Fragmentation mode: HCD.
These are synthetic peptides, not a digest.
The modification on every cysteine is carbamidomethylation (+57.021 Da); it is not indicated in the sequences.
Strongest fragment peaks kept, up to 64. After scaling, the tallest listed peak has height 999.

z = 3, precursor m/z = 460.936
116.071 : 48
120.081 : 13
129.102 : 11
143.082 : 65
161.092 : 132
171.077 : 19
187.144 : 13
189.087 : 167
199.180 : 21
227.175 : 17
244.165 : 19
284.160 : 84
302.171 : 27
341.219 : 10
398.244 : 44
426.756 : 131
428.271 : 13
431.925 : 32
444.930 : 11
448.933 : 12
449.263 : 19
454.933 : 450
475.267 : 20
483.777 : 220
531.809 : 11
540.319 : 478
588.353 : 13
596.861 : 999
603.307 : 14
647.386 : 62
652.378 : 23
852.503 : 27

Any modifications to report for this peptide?
Negative.

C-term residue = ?
Lysine, written K.

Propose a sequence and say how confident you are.
- STLLNPNQRLPK (prob. 99%)

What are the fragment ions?
244.165 → y2+ +PK
852.503 → y7+
426.756 → y7++
483.777 → y8++ +N
540.319 → y9++ +L
596.861 → y10++ +L
398.244 → y10+++
647.386 → y11++ +T
431.925 → y11+++
189.087 → b2+ +ST
302.171 → b3+ +L
129.102 → y1-H2O+
475.267 → y8-NH3++
531.809 → y9-NH3++
588.353 → y10-NH3++
171.077 → b2-H2O+
284.160 → b3-H2O+
161.092 → a2+
454.933 → parent-H2O+++
199.180 → LL-CO internal
227.175 → LL internal
341.219 → LLN internal